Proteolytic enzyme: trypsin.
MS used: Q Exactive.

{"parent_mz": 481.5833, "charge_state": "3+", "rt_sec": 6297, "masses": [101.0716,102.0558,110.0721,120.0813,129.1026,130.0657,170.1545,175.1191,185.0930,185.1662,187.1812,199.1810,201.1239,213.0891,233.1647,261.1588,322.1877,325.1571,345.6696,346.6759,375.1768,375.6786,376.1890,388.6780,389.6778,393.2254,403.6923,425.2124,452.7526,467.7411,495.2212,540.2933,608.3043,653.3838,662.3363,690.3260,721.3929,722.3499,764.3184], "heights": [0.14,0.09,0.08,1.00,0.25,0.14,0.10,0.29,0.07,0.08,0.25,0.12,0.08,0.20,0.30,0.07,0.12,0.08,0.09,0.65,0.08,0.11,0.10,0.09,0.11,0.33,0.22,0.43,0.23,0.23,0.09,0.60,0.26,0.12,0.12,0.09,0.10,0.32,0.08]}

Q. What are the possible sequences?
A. {"FIDTTPDLFAFR": 0.99}

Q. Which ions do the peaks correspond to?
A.
ion	m/z
Imm-F	120.08
y1	175.12
a2	233.16
b2	261.16
y2	322.19
b3	376.19
y3	393.23
y4	540.29
y5	653.38

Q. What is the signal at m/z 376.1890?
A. You are looking at b3 at m/z 376.1890, which corresponds to the first 3 residues (FID), charge 1+.

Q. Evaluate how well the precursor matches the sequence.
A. Calculated m/z: 481.5820; error: +2.7 ppm.